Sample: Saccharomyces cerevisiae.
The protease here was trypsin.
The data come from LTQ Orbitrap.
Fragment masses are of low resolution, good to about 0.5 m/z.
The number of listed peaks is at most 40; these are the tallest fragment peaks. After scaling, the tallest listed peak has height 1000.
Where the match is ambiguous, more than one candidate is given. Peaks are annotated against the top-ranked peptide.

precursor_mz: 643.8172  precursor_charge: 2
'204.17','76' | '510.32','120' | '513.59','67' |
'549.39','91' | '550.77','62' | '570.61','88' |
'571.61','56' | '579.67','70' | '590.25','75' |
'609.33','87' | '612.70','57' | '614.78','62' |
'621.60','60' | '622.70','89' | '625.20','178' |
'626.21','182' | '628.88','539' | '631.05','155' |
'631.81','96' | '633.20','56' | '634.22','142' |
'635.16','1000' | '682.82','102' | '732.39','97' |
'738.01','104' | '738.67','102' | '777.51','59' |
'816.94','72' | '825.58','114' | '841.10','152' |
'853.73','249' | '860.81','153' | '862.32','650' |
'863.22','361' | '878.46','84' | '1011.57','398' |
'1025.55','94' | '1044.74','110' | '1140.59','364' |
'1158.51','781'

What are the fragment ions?
510.32 y4, 609.33 y5 +V, 738.67 y6 +E, 1011.57 y9 +GTD, 1158.51 y10 +F, 579.67 y10++, 549.39 b5, 777.51 b7 +EV, 878.46 b8 +T, 1025.55 b9 +F, 513.59 b9++, 1140.59 b10 +D, 635.16 p-H2O++

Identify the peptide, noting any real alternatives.
KFGTDEVTFDK (confident)

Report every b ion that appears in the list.
b5, b7, b8, b9 and b10.

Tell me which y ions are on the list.
y4, y5, y6, y9 and y10.